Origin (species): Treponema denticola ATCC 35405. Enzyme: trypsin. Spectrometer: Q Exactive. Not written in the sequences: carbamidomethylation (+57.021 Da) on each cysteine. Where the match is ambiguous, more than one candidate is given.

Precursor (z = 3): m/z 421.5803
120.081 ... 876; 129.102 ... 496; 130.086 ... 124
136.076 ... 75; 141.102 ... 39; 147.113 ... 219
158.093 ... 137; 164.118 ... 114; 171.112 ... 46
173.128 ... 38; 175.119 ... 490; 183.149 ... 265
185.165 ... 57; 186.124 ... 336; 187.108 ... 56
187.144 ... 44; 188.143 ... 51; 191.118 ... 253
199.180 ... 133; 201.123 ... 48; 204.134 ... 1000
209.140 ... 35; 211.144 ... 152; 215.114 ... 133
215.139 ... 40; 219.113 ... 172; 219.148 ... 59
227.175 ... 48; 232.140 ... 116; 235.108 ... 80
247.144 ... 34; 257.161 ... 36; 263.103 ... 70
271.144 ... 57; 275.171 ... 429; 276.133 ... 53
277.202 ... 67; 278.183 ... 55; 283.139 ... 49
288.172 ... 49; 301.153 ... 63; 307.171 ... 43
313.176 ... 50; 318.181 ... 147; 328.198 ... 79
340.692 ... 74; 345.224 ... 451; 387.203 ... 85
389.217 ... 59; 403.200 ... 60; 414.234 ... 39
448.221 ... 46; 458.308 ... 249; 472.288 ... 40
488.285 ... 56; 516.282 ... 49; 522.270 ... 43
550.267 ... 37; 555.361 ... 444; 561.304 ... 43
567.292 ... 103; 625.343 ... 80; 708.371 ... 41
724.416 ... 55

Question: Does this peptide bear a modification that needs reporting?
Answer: No modifications to list.

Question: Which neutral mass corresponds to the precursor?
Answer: That works out to 1261.719 Da: (m/z − 1.00728) × 3.

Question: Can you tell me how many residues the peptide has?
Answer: It has 11 residues.

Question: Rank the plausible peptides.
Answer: IGKDFFPIIGR [very strong]

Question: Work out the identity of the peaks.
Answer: 120.08 [immonium F], 141.10 [b3-H2O^2+], 158.09 [y1-NH3], 171.11 [b2], 175.12 [y1], 215.11 [y2-NH3], 232.14 [y2], 278.18 [y5^2+], 301.15 [int GKD], 328.20 [y3-NH3], 345.22 [y3], 414.23 [b4], 448.22 [int GKDF], 458.31 [y4], 555.36 [y5], 561.30 [b5], 708.37 [b6]

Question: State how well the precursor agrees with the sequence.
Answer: m/z calculated: 421.5800. Resulting error: +0.6 ppm.

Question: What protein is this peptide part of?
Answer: Alanine racemase (alr, Q73NQ7), residues 299 to 309.

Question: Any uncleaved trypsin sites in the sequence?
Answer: After K3; 1 in total.